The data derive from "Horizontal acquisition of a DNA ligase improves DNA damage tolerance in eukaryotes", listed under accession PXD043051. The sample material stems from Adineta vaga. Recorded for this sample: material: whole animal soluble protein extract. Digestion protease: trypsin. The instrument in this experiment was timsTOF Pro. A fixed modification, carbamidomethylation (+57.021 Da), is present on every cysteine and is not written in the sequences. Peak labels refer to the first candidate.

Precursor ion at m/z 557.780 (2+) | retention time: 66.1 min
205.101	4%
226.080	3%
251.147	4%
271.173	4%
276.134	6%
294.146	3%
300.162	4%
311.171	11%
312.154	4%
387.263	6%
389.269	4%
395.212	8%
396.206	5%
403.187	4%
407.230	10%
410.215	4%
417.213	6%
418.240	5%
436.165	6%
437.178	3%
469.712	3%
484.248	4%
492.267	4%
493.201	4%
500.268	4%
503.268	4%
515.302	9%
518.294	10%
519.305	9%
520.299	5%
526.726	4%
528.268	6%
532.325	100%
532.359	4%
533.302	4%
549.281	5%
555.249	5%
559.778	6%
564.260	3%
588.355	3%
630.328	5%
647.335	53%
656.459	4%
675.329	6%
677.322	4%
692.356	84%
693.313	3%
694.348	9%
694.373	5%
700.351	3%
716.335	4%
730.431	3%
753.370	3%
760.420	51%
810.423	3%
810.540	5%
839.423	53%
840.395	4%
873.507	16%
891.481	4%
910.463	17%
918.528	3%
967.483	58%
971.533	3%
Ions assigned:
276.13,b3
436.17,int(GAFC)
484.25,y8++
515.30,y4-NH3
532.33,y4
675.33,y5-NH3
692.36,y5
839.42,y6
910.46,y7
967.48,y8
Candidate sequences:
1. FGAFCPLFR	50%
2. FGAFCPIFR	50%